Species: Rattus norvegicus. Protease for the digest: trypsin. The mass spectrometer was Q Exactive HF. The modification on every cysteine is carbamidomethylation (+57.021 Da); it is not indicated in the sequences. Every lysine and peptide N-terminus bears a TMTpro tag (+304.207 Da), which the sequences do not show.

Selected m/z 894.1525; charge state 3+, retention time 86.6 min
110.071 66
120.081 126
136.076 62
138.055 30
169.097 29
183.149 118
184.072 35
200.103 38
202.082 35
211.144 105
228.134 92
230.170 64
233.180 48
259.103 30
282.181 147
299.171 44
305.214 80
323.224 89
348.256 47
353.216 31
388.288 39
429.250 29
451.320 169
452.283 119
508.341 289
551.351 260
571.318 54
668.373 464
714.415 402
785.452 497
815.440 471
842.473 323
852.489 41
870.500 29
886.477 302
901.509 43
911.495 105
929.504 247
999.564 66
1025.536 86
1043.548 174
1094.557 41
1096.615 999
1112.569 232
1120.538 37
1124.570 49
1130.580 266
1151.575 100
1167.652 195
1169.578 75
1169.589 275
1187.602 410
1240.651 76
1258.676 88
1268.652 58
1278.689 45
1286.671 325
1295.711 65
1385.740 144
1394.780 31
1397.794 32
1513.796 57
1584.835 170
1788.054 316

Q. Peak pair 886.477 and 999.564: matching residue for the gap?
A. A gap of 113.087 fits leucine or isoleucine (L/I), residue mass 113.084.

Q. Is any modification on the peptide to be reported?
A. No modification to report.

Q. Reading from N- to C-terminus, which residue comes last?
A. Lysine [K].

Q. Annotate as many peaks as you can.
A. 451.320 [y1 +K], 508.341 [y2 +G], 668.373 [y3 +C], 815.440 [y4 +F], 886.477 [y5 +A], 999.564 [y6 +L], 1096.615 [y7 +P], 1167.652 [y8 +A], 1295.711 [y9 +Q], 1394.780 [y10 +V], 452.283 [b1 +F], 551.351 [b2 +V], 714.415 [b3 +Y], 785.452 [b4 +A], 842.473 [b5 +G], 929.504 [b6 +S], 1043.548 [b7 +N], 1130.580 [b8 +S], 1187.602 [b9 +G], 1286.671 [b10 +V], 1385.740 [b11 +V], 1513.796 [b12 +Q], 1584.835 [b13 +A], 1278.689 [y9-NH3], 911.495 [b6-H2O], 1025.536 [b7-H2O], 1112.569 [b8-H2O], 1169.589 [b9-H2O], 1268.652 [b10-H2O], 901.509 [a6], 1258.676 [a10], 169.097 [int AP], 183.149 [int PL-CO], 184.072 [int SN-H2O], 200.103 [int QA], 202.082 [int SN], 211.144 [int PL], 228.134 [int VQ], 259.103 [int GSN], 282.181 [int APL], 299.171 [int VQA], 353.216 [int APLA], 429.250 [int PLAF], 120.081 [F immonium], 136.076 [Y immonium], 305.214 [intact tag]

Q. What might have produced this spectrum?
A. FVYAGSNSGVVQAPLAFCGK
Certainty: 0.99

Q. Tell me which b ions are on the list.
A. b1, b2, b3, b4, b5, b6, b7, b8, b9, b10, b11, b12 and b13.

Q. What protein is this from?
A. Semaphorin-4D (Sema4d, A0A8I6G5Q1), residues 486 to 505; it is shared, with other genes numbering 1.

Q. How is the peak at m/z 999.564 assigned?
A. What appears at m/z 999.564 is y6, namely the last 6 residues (LAFCGK), charge 1+.

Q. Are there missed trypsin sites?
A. No site was missed.